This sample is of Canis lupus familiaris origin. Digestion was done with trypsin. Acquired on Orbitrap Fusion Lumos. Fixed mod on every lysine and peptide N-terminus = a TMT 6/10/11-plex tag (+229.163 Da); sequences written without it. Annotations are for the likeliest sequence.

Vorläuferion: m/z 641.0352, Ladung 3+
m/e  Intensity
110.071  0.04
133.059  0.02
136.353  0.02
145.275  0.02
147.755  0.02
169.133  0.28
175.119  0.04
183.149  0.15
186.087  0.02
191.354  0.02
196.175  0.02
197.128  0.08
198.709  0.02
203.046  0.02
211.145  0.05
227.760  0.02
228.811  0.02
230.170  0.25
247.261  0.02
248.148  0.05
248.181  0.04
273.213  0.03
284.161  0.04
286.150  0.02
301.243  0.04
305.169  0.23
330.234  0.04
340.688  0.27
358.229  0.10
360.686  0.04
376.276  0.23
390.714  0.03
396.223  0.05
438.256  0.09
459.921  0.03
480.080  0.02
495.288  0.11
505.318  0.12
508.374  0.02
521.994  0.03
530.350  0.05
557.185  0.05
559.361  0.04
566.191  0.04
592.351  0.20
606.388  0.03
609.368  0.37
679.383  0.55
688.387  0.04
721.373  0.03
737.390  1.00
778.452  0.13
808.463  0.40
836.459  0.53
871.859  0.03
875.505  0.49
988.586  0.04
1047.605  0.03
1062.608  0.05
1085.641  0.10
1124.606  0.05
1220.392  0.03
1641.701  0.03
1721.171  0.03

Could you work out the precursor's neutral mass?
The calculation (m/z − 1.00728) × 3 returns 1920.084 Da.

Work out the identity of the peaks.
y1 +K	376.276
y2 +E	505.318
y3 +S	592.351
y4 +S	679.383
y5 +V	778.452
y6 +P	875.505
y6++	438.256
y7 +L	988.586
y8 +P	1085.641
b1 +Q	358.229
b2 +H	495.288
b2++	248.148
b3++ +N	305.169
b4++ +A	340.688
b5 +G	737.390
b6 +V	836.459
b5-NH3++	360.686
a1	330.234
a6	808.463
int VP-CO	169.133
int PL-CO	183.149
int NA	186.087
int VP	197.128
int PL	211.145
int PVS	284.161
Imm-H	110.071
intact tag	230.170

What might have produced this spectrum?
{"QHNAGVPLPVSSEK": "near certain, 99%"}

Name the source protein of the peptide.
Exocyst complex component 1 (EXOC1, A0A8C0SWE1), residues 588 to 601.

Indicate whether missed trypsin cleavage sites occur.
Missed sites: 0.